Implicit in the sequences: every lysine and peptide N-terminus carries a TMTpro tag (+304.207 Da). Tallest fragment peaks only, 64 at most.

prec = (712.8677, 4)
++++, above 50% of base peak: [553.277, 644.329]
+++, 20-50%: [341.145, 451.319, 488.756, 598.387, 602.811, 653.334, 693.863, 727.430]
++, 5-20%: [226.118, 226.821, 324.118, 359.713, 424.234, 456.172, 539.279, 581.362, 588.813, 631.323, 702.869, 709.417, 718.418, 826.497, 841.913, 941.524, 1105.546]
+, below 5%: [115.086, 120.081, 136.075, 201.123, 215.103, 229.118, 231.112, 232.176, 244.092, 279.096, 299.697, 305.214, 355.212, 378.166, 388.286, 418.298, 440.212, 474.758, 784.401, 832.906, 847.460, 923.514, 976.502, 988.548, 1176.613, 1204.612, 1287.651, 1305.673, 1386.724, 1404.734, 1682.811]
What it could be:
1. LYHEEEVTVYDPQDVEFK (prob. 0.99)
Modifications: only the fixed ones
Observed mass: 2847.442 Da
Stretches of unproven order: P12-Q13
Peak identities: 120.081 immonium F; 136.075 immonium Y; 201.123 internal VT; 215.103 internal DV; 226.118 internal PQ; 229.118 internal EV; 244.092 internal QD; 279.096 internal YD; 299.697 y2++; 305.214 cleaved tag; 341.145 internal DPQ; 355.212 y3-H2O++; 359.713 b3++; 378.166 internal VYD; 418.298 b1; 424.234 b4++; 440.212 internal PQDV; 451.319 y1; 456.172 internal DPQD; 488.756 b5++; 553.277 b6++; 581.362 b2; 598.387 y2; 602.811 b7++; 644.329 b8-H2O++; 653.334 b8++; 693.863 b9-H2O++; 702.869 b9++; 709.417 y3-H2O; 718.418 b3; 727.430 y3; 784.401 b10++; 826.497 y4; 832.906 b11-H2O++; 841.913 b11++; 847.460 b4; 923.514 y5-H2O; 941.524 y5; 976.502 b5; 1105.546 b6; 1176.613 a7; 1204.612 b7; 1287.651 b8-H2O; 1305.673 b8; 1386.724 b9-H2O; 1404.734 b9; 1682.811 b11

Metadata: Protease for the digest: trypsin. MS instrument: Orbitrap Fusion Lumos.